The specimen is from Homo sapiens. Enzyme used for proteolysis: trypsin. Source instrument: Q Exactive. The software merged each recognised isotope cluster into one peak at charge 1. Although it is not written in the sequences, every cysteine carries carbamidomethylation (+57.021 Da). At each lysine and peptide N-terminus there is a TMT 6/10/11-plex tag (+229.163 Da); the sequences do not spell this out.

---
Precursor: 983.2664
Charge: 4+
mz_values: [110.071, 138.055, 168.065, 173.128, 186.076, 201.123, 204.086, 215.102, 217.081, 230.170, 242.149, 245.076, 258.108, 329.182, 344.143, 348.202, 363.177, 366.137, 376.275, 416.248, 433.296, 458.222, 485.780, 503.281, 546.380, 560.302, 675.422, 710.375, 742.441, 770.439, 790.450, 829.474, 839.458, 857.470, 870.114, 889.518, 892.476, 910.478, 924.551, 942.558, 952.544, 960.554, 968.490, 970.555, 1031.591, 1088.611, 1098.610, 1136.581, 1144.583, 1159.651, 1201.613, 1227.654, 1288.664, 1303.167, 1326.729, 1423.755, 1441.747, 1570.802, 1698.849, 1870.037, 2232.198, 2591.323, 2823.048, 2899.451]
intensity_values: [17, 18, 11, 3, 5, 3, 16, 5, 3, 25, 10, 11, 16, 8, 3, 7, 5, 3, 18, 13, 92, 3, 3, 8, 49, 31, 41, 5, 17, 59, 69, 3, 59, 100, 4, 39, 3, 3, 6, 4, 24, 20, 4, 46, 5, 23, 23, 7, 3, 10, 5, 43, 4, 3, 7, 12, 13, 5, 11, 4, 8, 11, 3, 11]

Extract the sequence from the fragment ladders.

Charge 4+ and m/z 983.2664 put the neutral mass of the precursor at 3929.036 Da.

y ladder (C-terminus first), start = water + proton (19.018):
y1 376.275: +357.257 = K(+229.16)
y2 433.296: +57.021 = G
y3 546.380: +113.084 = L/I
y4 675.422: +129.042 = E
y5 790.450: +115.028 = D
y6 889.518: +99.068 = V
y7 960.554: +71.036 = A
y8 1031.591: +71.037 = A
y9 1088.611: +57.020 = G
y10 1159.651: +71.040 = A
y12 1423.755: +264.104 = possibly T + Y
y 1870.037: +446.282 = a gap, left open
y 2232.198: +362.161 = a gap, left open
Mass difference, last y ion to MH+: 1697.85 = a gap, left open

b ladder (N-terminus first), start = proton (1.007):
b1 416.248: +415.241 = W with the terminal +229.16
b2 503.281: +87.033 = S
b3 560.302: +57.021 = G
b5 770.439: +210.137 = possibly L/I + P
b6 857.470: +87.031 = S
b7 970.555: +113.085 = L/I
b8 1098.610: +128.055 = Q
b9 1227.654: +129.044 = E
b10 1326.729: +99.075 = V
b11 1441.747: +115.018 = D
b12 1570.802: +129.055 = E
b13 1698.849: +128.047 = Q
b 2899.451: +1200.602 = a gap, left open

These steps get as far as WSG[210.137]SLQEVDEQ[362.161][446.282][264.104]AGAAVDELGK, leaving the gaps open. I and L are not distinguished.

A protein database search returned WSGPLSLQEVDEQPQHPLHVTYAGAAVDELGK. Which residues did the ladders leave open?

PL weighs 210.137, for the gap of 210.137.
PQH weighs 362.170, for the gap of 362.161.
PLHV weighs 446.264, for the gap of 446.282.
TY weighs 264.111, for the gap of 264.104.
The peptide's calculated mass is 3929.037 Da.

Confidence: 99%
Peak labels:
110.071: Imm-H
173.128: internal LS-CO
201.123: internal LS
215.102: internal VD
217.081: internal DE-CO
230.170: whole tag
242.149: internal LQ
245.076: internal DE
258.108: internal QE
329.182: internal SLQ
344.143: internal EVD
348.202: internal HPL
363.177: internal PQH
376.275: y1
416.248: b1
433.296: y2
458.222: internal SLQE
503.281: b2
546.380: y3
560.302: b3
675.422: y4
710.375: internal PQHPLH
742.441: a5
770.439: b5
790.450: y5
829.474: a6
839.458: b6-H2O
857.470: b6
870.114: b21+++
889.518: y6
942.558: a7
952.544: b7-H2O
960.554: y7
970.555: b7
1031.591: y8
1088.611: y9
1098.610: b8
1159.651: y10
1227.654: b9
1326.729: b10
1423.755: y12
1441.747: b11
1570.802: b12
1698.849: b13
1870.037: y16
2232.198: y19
2591.323: b21-NH3
2899.451: b24